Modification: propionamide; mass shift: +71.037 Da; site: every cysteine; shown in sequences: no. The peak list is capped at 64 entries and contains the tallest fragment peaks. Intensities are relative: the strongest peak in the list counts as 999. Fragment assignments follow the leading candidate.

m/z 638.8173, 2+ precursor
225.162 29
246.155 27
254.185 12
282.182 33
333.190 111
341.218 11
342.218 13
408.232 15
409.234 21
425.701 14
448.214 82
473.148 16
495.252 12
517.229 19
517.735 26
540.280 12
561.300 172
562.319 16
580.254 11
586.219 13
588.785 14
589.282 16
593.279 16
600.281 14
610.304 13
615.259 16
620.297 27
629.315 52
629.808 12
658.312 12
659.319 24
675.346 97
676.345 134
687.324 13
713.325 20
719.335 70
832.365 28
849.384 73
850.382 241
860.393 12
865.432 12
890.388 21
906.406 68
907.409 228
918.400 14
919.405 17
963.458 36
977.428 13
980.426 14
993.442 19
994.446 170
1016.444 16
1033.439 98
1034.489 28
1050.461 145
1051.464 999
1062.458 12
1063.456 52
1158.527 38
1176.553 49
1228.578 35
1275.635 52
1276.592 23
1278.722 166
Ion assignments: 719.335 (y6), 850.382 (y7 +M), 963.458 (y8 +L), 1034.489 (y9 +A), 832.365 (y7-H2O), 540.280 (b5-H2O), 629.808 (precursor-H2O++)
Interpretation: ELALMGETQER
Reliability: 90%
Modifications: none
Backbone bonds with an ion: 4 of 10
Source protein: PH and SEC7 domain-containing protein 1 (PSD, A5PKW4)
Species: Homo sapiens
Neutral mass: 1275.620 Da

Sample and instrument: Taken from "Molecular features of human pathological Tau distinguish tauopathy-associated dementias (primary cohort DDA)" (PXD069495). Sample origin: Homo sapiens. The sample: material: cerebral cortex; clinical group: chronic traumatic encephalopathy; extract: sarkosyl-insoluble fraction. Proteins were subjected to digestion with trypsin. The instrument in this experiment was timsTOF Pro.